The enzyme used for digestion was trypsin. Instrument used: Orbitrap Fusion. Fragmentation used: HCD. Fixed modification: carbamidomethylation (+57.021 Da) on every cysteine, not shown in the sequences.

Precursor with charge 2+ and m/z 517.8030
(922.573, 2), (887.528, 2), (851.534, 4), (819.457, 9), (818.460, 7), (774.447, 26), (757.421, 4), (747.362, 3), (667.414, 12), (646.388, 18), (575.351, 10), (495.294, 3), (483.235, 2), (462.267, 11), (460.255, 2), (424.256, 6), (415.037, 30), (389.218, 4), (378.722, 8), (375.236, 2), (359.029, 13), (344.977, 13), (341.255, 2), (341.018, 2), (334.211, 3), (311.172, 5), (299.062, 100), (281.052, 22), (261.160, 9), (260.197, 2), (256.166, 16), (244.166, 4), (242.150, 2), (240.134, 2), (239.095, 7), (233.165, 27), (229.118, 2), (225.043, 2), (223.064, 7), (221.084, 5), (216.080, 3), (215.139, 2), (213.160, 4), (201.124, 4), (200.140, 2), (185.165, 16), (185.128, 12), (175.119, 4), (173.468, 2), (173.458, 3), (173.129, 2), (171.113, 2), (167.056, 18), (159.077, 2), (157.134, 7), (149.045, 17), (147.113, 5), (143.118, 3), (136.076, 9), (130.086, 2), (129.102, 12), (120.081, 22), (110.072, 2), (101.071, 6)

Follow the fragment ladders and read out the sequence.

With m/z 517.8030 and charge 2+, the precursor has a neutral mass of 1033.591 Da.

y-ion ladder, read starting at the C-terminus, from H2O plus a proton (19.018):
y1 175.119: +156.101 = R
y3 375.236: +200.117 = a gap consistent with L/I + S, or T + V
y4 462.267: +87.031 = S
y5 575.351: +113.084 = L/I
y6 646.388: +71.037 = A
y7 774.447: +128.059 = Q
y8 887.528: +113.081 = L/I
From: last y ion; to: whole peptide (MH+); difference: 147.07 = F

b ladder, read from the N-terminal end, beginning with a proton (1.007):
b2 261.160: +260.153 = a gap consistent with F + L/I
b3 389.218: +128.058 = Q
b4 460.255: +71.037 = A

These singly charged ions give only part of the sequence: FLQALS[200.117 Da]R. Mass does not tell L from I, so L stands for either.

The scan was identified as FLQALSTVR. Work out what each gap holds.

TV weighs 200.116, for the gap of 200.117.
Calculated mass 1033.592 Da; observed 1033.591 Da.

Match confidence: very high, 99%
Peak identities:
ion	m/z
y1	175.119
y3	375.236
y4	462.267
y5	575.351
y6	646.388
y7	774.447
y8	887.528
b2	261.160
b3	389.218
b4	460.255
y7-17	757.421
y7-18^2+	378.722
a2	233.165
imm(Q)	101.071
imm(F)	120.081